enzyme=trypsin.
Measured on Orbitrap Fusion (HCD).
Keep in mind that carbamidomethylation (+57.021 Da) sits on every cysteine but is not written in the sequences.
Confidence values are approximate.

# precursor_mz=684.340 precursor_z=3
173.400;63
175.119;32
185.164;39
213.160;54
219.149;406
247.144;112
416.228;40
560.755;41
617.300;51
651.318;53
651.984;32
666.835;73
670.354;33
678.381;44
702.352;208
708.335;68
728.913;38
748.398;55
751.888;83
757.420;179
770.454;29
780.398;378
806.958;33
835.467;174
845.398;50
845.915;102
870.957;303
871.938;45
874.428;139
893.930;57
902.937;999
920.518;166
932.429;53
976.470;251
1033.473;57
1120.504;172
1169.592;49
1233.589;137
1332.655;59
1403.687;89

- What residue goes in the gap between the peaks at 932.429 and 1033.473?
  The two peaks differ by 101.044; this matches threonine (T), residue mass 101.048.

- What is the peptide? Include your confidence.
  1) VFGGMGVAVLSTSHGLM[+15.9949]TDR (0.99)

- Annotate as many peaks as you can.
  y1 175.119
y5 651.318
y6 708.335
y7 845.398
y8 932.429
y9 1033.473
y10 1120.504
y10^2 560.755
y11 1233.589
y11^2 617.300
y12 1332.655
y12^2 666.835
y13 1403.687
y13^2 702.352
y14^2 751.888
y15^2 780.398
y16^2 845.915
y17^2 874.428
y18^2 902.937
y19^2 976.470
b2 247.144
y11-CH4SO 1169.592
y13-CH4SO^2 670.354
y18-H2O^2 893.930
b16-H2O^2 748.398
a2 219.149
internal VL-CO 185.164
internal VL 213.160